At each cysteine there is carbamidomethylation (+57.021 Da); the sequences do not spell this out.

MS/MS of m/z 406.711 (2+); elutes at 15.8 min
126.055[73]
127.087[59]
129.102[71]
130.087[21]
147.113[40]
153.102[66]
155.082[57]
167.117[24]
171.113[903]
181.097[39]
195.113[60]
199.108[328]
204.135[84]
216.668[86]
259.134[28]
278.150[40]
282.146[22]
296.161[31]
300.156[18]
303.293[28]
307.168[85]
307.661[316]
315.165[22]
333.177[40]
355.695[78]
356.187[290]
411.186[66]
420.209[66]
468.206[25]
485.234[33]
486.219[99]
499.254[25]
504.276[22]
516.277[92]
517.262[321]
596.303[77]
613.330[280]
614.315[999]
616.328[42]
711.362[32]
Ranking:
1) TPPPSQ[Deamidated]GK - 0.99
Modifications: deamidation on Q6
Calculated mass: 811.4076 Da
Backbone bonds with an ion: 7 of 7
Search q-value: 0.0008
Protein: Myelin basic protein (MBP, P02686)
Residues: 232-239
Neutral mass: 811.407 Da
Stretches of unproven order: none
Annotation:
126.055[73] (none)
127.087[59] (none)
129.102[71] (y1-H2O)
130.087[21] (y1-NH3)
147.113[40] (y1)
153.102[66] (none)
155.082[57] (none)
167.117[24] (internal-PP-CO)
171.113[903] (a2)
181.097[39] (b2-H2O)
195.113[60] (internal-PP)
199.108[328] (b2)
204.135[84] (y2)
216.668[86] (none)
259.134[28] (y5^2)
278.150[40] (b3-H2O)
282.146[22] (internal-PPS)
296.161[31] (b3)
300.156[18] (none)
303.293[28] (none)
307.168[85] (none)
307.661[316] (y6^2)
315.165[22] (y3-H2O)
333.177[40] (y3)
355.695[78] (none)
356.187[290] (y7^2)
411.186[66] (internal-PPSQ[Deamidated])
420.209[66] (y4)
468.206[25] (internal-PPSQ[Deamidated]G)
485.234[33] (none)
486.219[99] (none)
499.254[25] (y5-H2O)
504.276[22] (none)
516.277[92] (none)
517.262[321] (y5)
596.303[77] (y6-H2O)
613.330[280] (none)
614.315[999] (y6)
616.328[42] (none)
711.362[32] (y7)

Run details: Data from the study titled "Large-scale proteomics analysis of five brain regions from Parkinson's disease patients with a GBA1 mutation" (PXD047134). Source species: Homo sapiens. Recorded for this sample: material: brain tissue; clinical group: control. The protease here was trypsin. Recorded with HCD fragmentation (instrument: Q Exactive HF).